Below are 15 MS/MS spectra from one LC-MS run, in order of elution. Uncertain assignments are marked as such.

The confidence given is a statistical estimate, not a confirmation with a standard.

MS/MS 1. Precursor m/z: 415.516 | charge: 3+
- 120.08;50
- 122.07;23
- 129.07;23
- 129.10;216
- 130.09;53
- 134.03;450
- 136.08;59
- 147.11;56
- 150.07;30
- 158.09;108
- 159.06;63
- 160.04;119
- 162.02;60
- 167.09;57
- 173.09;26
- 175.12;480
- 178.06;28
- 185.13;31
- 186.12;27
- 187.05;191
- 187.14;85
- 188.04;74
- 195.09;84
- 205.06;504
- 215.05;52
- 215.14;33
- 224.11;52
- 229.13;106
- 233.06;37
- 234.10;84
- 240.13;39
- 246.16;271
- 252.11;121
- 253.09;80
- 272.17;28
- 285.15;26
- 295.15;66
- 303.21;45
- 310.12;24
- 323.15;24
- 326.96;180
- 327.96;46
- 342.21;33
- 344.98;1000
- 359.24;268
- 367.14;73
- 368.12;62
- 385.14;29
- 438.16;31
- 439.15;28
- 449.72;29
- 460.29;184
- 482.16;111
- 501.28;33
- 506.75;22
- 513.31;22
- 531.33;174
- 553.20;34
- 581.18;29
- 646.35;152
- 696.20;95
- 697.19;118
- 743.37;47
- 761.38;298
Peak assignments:
- 129.07: int. AG
- 134.03: a1
- 158.09: y1-NH3
- 167.09: int. GH-CO
- 173.09: int. AT
- 175.12: y1
- 185.13: int. LA
- 187.14: int. TL-CO
- 195.09: int. GH
- 205.06: a2
- 215.05: b2-H2O
- 215.14: int. TL
- 229.13: y2-NH3
- 233.06: b2
- 246.16: y2
- 252.11: int. GGH
- 253.09: int. HD
- 310.12: int. GHD
- 323.15: int. AGGH
- 342.21: y3-NH3
- 359.24: y3
- 367.14: int. GGHD
- 368.12: int. HDD
- 449.72: y8++
- 460.29: y4
- 506.75: y10++
- 513.31: y5-H2O
- 531.33: y5
- 581.18: b6-H2O
- 646.35: y6
- 696.20: b7-H2O
- 743.37: y7-H2O
- 761.38: y7
Sequence: C[+58.0055]AGGHDDATLAR (highly likely)

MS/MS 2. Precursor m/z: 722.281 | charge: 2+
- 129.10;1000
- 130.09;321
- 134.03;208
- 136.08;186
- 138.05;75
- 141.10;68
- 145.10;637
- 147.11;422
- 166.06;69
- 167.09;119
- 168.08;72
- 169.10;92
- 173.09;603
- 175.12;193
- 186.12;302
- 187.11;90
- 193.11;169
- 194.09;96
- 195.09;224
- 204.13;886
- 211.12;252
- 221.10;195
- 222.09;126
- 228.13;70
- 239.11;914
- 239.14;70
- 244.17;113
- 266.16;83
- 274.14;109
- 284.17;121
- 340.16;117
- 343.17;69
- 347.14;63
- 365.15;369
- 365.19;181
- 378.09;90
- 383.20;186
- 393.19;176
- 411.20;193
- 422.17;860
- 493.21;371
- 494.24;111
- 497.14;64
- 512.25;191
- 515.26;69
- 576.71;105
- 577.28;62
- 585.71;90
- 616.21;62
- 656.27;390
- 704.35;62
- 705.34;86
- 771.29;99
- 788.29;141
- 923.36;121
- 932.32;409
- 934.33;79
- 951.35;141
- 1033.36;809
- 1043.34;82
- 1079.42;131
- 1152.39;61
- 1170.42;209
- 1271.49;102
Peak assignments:
- 129.10: y1-H2O
- 130.09: y1-NH3
- 136.08: Imm-Y
- 145.10: a2
- 147.11: y1
- 173.09: b2
- 186.12: y2-H2O
- 187.11: y2-NH3
- 204.13: y2
- 211.12: int. TH-CO
- 221.10: int. TH-H2O
- 239.11: int. TH
- 274.14: b3
- 340.16: int. THT
- 347.14: y3-H2O
- 365.15: y3
- 378.09: int. TC[+58.0055]D
- 383.20: a4
- 393.19: b4-H2O
- 411.20: b4
- 422.17: y4
- 493.21: y5
- 494.24: b5-H2O
- 512.25: b5
- 576.71: y10-H2O++
- 585.71: y10++
- 656.27: y6
- 771.29: y7
- 788.29: b7
- 923.36: a8
- 932.32: y8
- 951.35: b8
- 1033.36: y9
- 1079.42: b10
- 1170.42: y10
Sequence: TATHTC[+58.0055]DYAGC[+58.0055]GK (highly likely)

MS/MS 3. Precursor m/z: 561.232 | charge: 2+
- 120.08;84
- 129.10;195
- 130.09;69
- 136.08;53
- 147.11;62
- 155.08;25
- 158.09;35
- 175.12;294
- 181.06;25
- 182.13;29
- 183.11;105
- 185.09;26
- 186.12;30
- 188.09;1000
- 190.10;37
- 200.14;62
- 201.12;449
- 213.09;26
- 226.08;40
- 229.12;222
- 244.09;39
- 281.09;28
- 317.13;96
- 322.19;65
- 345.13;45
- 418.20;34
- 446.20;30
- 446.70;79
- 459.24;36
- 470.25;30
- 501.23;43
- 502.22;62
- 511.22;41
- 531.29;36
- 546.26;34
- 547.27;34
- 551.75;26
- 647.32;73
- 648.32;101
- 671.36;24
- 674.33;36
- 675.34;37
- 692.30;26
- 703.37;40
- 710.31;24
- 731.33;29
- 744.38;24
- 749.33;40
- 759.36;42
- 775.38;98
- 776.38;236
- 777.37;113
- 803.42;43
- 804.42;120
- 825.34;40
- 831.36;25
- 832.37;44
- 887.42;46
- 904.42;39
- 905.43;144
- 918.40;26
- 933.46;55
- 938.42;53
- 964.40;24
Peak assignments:
- 158.09: y1-NH3
- 175.12: y1
- 226.08: b2-H2O
- 244.09: b2
- 418.20: y3
- 531.29: y4
- 692.30: y5
- 749.33: y6
Sequence: ENEGC[+58.0055]LQDR (highly likely)

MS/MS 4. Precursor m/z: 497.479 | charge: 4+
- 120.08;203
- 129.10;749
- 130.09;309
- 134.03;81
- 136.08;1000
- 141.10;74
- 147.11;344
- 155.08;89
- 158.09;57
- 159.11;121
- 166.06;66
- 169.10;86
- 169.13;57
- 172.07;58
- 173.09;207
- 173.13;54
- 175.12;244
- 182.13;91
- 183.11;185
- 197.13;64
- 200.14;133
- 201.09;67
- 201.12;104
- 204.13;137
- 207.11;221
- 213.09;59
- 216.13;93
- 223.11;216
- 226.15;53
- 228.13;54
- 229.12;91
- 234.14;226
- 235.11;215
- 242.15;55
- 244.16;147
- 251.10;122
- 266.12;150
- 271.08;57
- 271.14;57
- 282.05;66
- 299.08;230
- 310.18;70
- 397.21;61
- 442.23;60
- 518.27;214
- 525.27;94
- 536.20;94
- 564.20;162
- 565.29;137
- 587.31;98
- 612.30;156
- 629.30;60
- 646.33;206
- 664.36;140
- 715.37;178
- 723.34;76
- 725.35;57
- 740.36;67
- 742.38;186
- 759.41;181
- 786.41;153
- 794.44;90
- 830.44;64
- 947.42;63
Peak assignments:
- 129.10: y1-H2O
- 130.09: y1-NH3
- 134.03: a1
- 136.08: Imm-Y
- 147.11: y1
- 216.13: y2-H2O
- 234.14: y2
- 266.12: int. HAG
- 271.08: a2
- 271.14: int. NGV
- 299.08: b2
- 397.21: y3
- 536.20: a5
- 564.20: b5
- 612.30: y6
- 740.36: y7
- 947.42: b9
Sequence: C[+58.0055]HAGHLNGVYHQGGTYSK (highly likely)

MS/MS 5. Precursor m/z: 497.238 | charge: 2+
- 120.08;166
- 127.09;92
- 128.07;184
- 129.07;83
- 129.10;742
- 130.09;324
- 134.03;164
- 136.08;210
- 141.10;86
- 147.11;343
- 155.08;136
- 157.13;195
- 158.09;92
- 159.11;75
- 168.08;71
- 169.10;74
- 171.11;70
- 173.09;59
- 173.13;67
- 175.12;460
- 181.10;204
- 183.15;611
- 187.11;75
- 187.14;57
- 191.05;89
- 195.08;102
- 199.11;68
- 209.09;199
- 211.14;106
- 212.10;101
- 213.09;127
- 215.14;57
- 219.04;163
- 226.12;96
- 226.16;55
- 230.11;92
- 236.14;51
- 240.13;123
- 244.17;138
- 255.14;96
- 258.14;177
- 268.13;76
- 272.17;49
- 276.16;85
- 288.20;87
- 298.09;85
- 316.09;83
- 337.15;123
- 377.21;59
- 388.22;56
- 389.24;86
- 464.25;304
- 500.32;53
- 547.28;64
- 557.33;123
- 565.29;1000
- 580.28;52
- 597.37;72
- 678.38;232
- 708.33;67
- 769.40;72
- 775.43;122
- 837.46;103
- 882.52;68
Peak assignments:
- 134.03: a1
- 158.09: y1-NH3
- 175.12: y1
- 191.05: a2
- 219.04: b2
- 298.09: b3-H2O
- 316.09: b3
- 377.21: y3
- 388.22: y7++
- 464.25: y4
- 547.28: y5-H2O
- 565.29: y5
- 678.38: y6
- 775.43: y7
Sequence: C[+58.0055]GPITSTTR (highly likely)

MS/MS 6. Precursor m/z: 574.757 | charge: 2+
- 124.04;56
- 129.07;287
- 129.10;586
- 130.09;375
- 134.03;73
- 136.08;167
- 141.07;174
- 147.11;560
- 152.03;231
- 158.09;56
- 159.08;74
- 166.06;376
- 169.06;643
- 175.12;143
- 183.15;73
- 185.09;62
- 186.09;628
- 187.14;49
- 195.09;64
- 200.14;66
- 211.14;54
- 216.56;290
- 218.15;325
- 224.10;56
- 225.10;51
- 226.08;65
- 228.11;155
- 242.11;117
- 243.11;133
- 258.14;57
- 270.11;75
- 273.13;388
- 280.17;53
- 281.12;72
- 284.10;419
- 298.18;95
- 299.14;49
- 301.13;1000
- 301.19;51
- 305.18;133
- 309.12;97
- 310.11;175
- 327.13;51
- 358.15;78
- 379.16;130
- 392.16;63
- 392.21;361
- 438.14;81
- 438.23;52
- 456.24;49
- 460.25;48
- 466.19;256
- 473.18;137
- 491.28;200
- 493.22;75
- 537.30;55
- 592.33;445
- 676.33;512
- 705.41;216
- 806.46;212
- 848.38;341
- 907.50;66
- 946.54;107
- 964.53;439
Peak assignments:
- 129.10: y1-H2O
- 130.09: y1-NH3
- 136.08: Imm-Y
- 147.11: y1
- 200.14: y2-H2O
- 218.15: y2
- 270.11: int. GDP
- 273.13: a2
- 280.17: int. PIS-H2O
- 298.18: int. PIS
- 301.13: b2
- 310.11: int. HGD
- 358.15: b3
- 379.16: y3
- 466.19: y4
- 473.18: b4
- 493.22: y9++
- 676.33: y6
- 848.38: y8
Sequence: YHGDPISC[+58.0055]AK (highly likely)

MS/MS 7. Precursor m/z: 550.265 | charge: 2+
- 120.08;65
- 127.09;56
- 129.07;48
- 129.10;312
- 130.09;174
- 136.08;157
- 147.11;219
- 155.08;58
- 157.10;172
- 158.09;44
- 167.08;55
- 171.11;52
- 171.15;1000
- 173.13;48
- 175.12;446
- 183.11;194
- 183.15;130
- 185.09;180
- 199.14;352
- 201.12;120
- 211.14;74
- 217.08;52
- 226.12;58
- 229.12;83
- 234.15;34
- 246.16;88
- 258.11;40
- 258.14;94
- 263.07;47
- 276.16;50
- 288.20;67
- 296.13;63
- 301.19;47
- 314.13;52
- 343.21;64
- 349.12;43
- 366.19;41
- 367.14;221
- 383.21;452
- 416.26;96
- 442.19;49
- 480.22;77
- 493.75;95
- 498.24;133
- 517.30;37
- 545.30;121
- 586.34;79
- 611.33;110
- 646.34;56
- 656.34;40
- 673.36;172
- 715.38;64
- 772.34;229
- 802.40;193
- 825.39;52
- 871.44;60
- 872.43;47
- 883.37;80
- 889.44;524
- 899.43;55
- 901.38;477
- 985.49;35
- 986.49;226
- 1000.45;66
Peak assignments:
- 158.09: y1-NH3
- 171.15: a2
- 175.12: y1
- 199.14: b2
- 201.12: int. VE-CO
- 229.12: int. VE
- 246.16: y2
- 366.19: y3-NH3
- 383.21: y3
- 442.19: y7-H2O++
- 498.24: y4
- 611.33: y5
- 772.34: y6
- 883.37: y7-H2O
- 901.38: y7
- 1000.45: y8
Sequence: VVEC[+58.0055]LDHAR (highly likely)

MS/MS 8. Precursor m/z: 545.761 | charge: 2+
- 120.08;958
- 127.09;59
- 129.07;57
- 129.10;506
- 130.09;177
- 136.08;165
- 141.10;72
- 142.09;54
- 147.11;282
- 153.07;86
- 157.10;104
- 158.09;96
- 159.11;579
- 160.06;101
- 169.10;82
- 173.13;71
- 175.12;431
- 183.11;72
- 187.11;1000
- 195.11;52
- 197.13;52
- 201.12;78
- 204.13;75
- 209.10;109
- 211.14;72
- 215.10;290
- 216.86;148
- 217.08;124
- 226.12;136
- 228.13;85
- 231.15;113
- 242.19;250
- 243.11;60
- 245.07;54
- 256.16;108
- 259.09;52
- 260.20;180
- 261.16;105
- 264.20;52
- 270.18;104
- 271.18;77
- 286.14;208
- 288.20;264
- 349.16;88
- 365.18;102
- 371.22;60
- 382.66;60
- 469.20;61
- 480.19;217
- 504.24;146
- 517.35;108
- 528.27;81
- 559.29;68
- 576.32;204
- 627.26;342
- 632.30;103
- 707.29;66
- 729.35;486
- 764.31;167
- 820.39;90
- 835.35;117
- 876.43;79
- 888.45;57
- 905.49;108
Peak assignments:
- 120.08: Imm-F
- 129.10: a2
- 157.10: b2
- 158.09: y1-NH3
- 175.12: y1
- 228.13: int. GVA
- 256.16: b3
- 382.66: y6++
- 480.19: y4
- 627.26: y5
- 764.31: y6
- 835.35: y7
Sequence: VGVAHFGSC[+58.0055]R (highly likely)

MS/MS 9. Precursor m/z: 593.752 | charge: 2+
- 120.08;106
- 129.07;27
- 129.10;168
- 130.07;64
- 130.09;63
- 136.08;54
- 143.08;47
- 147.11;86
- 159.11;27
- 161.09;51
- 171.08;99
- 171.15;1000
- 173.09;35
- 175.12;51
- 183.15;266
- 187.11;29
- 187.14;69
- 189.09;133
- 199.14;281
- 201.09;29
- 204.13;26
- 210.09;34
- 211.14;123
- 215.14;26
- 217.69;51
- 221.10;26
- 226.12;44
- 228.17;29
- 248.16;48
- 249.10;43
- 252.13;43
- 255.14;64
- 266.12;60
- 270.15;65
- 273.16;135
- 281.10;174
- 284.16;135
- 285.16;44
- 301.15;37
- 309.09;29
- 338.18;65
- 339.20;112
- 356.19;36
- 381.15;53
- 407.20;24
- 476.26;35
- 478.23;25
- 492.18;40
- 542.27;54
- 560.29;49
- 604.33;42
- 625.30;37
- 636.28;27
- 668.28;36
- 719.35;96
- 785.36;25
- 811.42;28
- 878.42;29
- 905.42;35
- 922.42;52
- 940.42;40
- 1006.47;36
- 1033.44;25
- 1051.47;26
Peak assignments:
- 120.08: Imm-F
- 129.10: y1-H2O
- 130.09: y1-NH3
- 147.11: y1
- 248.16: y2
- 266.12: y5-H2O++
- 281.10: a2
- 309.09: b2
- 636.28: y6
- 878.42: y8
Sequence: C[+58.0055]FEISDADTK (highly likely)

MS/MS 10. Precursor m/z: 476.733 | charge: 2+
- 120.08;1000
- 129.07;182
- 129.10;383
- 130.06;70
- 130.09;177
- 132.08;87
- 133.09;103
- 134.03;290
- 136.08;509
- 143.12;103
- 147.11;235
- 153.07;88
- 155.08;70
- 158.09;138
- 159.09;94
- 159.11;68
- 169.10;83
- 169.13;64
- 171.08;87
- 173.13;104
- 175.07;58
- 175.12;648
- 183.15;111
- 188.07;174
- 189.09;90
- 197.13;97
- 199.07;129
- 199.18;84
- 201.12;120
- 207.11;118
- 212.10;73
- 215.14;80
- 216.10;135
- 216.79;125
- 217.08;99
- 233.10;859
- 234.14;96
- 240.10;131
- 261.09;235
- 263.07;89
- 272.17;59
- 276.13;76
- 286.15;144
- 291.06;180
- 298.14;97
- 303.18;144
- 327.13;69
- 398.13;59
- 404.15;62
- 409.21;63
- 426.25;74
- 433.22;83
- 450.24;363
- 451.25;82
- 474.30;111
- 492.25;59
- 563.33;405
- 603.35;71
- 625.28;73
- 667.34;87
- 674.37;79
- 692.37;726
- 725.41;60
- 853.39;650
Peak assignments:
- 120.08: Imm-F
- 158.09: y1-NH3
- 175.12: y1
- 233.10: a2
- 261.09: b2
- 286.15: y2-NH3
- 303.18: y2
- 563.33: y4
- 674.37: y5-H2O
- 692.37: y5
Sequence: MEEFLQR (more likely than not)

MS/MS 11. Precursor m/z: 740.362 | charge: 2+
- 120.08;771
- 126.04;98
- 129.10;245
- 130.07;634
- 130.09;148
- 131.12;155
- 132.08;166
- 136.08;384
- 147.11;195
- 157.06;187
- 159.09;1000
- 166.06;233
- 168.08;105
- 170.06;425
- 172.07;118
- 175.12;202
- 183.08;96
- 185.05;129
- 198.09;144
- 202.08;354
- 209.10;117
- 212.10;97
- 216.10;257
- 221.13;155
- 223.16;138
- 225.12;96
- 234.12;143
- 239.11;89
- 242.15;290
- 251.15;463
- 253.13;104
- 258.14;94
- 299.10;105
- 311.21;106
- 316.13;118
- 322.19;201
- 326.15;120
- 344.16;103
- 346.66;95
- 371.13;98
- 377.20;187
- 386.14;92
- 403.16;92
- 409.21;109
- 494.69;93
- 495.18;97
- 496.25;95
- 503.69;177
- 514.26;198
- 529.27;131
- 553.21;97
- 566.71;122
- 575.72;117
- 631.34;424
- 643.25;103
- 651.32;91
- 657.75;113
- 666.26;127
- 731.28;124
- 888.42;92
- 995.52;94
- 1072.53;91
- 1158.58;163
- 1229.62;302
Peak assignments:
- 120.08: Imm-F
- 129.10: y1-H2O
- 130.09: y1-NH3
- 147.11: y1
- 225.12: b2-NH3
- 242.15: b2
- 386.14: b3-NH3
- 403.16: b3
- 631.34: y6
Sequence: LQC[+58.0055]FALDPQTSAK (highly likely)

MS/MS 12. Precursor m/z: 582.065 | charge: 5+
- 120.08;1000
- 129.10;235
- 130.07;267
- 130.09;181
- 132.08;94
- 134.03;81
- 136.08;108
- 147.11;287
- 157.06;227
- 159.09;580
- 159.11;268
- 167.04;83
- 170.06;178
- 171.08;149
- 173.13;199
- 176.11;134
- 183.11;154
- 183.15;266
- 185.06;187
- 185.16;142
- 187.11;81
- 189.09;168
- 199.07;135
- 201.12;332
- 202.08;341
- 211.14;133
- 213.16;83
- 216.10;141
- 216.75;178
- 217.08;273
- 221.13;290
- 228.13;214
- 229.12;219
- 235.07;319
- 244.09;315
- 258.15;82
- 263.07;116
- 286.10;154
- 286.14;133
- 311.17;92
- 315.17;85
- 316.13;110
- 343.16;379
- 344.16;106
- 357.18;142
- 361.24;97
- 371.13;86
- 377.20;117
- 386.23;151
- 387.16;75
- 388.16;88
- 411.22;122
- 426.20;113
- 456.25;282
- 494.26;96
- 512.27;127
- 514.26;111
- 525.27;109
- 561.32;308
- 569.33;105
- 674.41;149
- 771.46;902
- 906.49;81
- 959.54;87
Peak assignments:
- 120.08: Imm-F
- 129.10: y1-H2O
- 130.09: y1-NH3
- 147.11: y1
- 159.09: Imm-W
- 185.06: b2-NH3
- 202.08: b2
- 258.15: y2-H2O
- 371.13: b3-NH3
- 377.20: y3
- 388.16: b3
- 514.26: y4
Sequence: SNWEAGNTFTC[+58.0055]SVLHEGLHNHHTEK (about even)
Probably co-isolated: IDGAVISESTPIAETIK (3+), giving b2 229.12, b3 286.14, b4 357.18, y3 361.24, b5 456.25, y5 561.32, b6 569.33, y6 674.41, y7 771.46, y9 959.54

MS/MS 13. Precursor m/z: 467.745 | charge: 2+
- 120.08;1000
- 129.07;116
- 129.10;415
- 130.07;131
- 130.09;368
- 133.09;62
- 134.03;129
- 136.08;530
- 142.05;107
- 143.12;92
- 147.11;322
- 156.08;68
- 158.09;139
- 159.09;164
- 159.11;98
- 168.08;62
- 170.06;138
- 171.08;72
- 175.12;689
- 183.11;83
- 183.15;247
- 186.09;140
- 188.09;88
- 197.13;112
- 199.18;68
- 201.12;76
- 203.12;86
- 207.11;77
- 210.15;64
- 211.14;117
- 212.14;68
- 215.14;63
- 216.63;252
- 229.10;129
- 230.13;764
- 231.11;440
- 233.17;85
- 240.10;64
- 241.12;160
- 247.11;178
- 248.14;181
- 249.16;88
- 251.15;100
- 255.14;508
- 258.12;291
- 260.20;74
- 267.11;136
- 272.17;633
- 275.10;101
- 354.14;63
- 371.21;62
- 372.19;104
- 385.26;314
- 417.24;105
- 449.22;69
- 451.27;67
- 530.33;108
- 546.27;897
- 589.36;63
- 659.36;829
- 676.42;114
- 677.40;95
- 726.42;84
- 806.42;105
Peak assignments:
- 120.08: Imm-F
- 158.09: y1-NH3
- 175.12: y1
- 183.15: int. IP-CO
- 211.14: int. IP
- 247.11: int. LC[+58.0055]-CO
- 248.14: a2
- 255.14: y2-NH3
- 258.12: b2-H2O
- 272.17: y2
- 275.10: int. LC[+58.0055]
- 371.21: b3-H2O
- 372.19: b3-NH3
- 385.26: y3
- 546.27: y4
- 659.36: y5
- 806.42: y6
Sequence: QFLC[+58.0055]IPR (highly likely)

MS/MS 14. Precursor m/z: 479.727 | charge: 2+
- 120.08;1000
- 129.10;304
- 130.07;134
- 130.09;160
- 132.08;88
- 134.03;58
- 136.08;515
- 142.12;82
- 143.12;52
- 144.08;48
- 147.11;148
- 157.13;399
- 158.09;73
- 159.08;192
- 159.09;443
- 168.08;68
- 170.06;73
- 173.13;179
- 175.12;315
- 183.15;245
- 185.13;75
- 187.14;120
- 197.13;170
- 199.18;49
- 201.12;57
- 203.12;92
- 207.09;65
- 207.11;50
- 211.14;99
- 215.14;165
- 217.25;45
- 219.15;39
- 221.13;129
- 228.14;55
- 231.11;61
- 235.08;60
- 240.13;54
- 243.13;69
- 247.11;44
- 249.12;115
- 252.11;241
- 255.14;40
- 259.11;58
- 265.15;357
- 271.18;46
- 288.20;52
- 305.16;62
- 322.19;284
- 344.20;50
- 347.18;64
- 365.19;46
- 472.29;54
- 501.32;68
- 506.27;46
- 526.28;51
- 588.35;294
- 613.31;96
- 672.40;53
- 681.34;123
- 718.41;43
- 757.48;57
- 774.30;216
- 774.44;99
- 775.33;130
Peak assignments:
- 120.08: Imm-F
- 157.13: a2
- 158.09: y1-NH3
- 175.12: y1
- 185.13: b2
- 305.16: y2-NH3
- 322.19: y2
- 526.28: y4
- 613.31: y5
Sequence: AIC[+58.0055]SGFFR (highly likely)

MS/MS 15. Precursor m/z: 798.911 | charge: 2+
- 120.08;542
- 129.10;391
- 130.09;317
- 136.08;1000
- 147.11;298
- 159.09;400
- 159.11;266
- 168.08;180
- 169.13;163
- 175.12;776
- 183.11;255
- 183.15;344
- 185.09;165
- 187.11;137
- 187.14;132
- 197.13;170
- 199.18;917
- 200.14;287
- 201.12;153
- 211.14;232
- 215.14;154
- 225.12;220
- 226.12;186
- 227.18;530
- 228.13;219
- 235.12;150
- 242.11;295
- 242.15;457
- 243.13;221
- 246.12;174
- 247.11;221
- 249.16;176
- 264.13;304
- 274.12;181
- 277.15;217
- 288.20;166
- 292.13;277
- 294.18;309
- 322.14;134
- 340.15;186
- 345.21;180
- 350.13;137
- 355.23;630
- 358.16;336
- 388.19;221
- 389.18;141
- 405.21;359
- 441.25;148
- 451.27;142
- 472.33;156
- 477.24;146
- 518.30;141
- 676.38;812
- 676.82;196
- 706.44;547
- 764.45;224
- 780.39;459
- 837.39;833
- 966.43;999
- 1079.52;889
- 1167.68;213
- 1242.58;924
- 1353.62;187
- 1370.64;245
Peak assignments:
- 136.08: Imm-Y
- 175.12: y1
- 199.18: a2
- 215.14: int. LE-CO
- 225.12: int. LE-H2O
- 226.12: int. PQ
- 227.18: b2
- 242.15: int. LQ
- 243.13: int. LE
- 249.16: int. YL-CO
- 264.13: int. QY-CO
- 277.15: int. YL
- 288.20: y2
- 292.13: int. QY
- 355.23: b3
- 389.18: int. PQY
- 405.21: int. LQY
- 451.27: y3
- 518.30: b4
- 676.38: y5
- 676.82: y10-H2O++
- 837.39: y6
- 966.43: y7
- 1079.52: y8
- 1242.58: y9
- 1353.62: y10-NH3
- 1370.64: y10
Sequence: ILQYLEC[+58.0055]PQYLR (highly likely)

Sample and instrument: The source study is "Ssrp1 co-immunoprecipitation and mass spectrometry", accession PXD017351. Organism: Mus musculus. Protease for the digest: trypsin. Peptides were fragmented with HCD and the spectra were recorded on Q Exactive.